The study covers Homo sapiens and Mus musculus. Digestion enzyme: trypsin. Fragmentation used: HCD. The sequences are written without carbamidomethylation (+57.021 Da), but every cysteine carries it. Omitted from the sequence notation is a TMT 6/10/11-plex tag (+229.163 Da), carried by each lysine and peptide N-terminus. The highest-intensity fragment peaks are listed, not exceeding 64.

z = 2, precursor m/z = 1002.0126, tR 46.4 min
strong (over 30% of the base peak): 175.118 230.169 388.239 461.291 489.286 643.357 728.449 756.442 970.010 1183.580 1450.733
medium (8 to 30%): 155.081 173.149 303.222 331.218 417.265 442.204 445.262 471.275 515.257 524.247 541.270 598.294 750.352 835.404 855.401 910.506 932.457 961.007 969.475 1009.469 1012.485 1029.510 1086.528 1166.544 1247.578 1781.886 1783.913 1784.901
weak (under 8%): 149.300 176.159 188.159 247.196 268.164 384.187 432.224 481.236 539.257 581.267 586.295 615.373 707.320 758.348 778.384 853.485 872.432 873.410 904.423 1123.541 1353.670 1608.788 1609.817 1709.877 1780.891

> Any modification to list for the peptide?
Yes. The peptide carries the following: oxidation on M13.

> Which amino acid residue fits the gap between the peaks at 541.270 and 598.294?
The gap equals 57.024 and corresponds to glycine (G), which has a residue mass of 57.021.

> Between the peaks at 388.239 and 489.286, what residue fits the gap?
The residue mass of threonine (T) is 101.048, which matches the gap of 101.047.

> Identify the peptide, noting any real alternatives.
TGTPGLPGPPGPM[Oxidation]GPPGDR [confident, 99%]

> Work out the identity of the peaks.
y1 (175.118), y5 (541.270), y6 (598.294), y13 (1247.578), b1 (331.218), b2 (388.239), b3 (489.286), b5 (643.357), b6 (756.442), b7 (853.485), b8 (910.506), y5-17 (524.247), y6-17 (581.267), y8-64 (778.384), y9-64 (835.404), y10-64 (932.457), y11-64 (1029.510), y12-64 (1086.528), y13-64 (1183.580), y16-64 (1450.733), b3-18 (471.275), a1 (303.222), a3 (461.291), a6 (728.449), precursor-64(2+) (970.010), internal PGL (268.164), cleaved tag (230.169)

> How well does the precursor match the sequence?
Theoretical m/z = 1002.0145, thus error = -1.9 ppm.